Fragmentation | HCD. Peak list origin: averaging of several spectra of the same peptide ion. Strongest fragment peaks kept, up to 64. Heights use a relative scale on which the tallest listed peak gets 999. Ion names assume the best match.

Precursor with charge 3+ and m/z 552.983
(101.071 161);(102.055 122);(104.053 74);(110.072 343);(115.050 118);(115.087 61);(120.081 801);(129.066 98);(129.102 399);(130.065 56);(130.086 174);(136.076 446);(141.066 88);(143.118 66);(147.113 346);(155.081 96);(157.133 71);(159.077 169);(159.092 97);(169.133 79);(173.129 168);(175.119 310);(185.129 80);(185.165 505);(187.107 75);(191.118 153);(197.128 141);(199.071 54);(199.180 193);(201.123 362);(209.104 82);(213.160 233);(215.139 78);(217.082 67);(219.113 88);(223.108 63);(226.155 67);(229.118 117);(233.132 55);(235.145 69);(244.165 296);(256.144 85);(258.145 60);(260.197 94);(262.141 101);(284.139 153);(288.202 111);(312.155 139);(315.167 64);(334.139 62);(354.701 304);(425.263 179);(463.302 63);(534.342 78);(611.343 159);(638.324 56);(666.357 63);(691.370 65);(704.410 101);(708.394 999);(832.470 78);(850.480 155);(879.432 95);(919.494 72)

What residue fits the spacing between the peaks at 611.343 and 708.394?
The gap comes to 97.051. The residue that fits is proline (P), residue mass 97.053.

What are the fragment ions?
y1 +R 175.119 | y2 +L 288.202 | y3 +H 425.263 | y4 +W 611.343 | y5 +P 708.394 | y5(2+) 354.701 | y11(2+) 666.357 | b2 +LV 213.160 | b4 +IH 463.302 | b5 +A 534.342 | b8 +STQ 850.480 | y5-NH3 691.370 | b7-H2O 704.410 | b8-H2O 832.470 | a2 185.165 | immonium Q 101.071 | immonium H 110.072 | immonium W 159.092

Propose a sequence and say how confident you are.
* LVIHASTQVPWHLR (confidence 99%)

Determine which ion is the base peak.
The peak at m/z 708.394 belongs to y5, i.e. the last 5 residues (PWHLR), charge 1+.

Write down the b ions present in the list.
b2, b4, b5 and b8.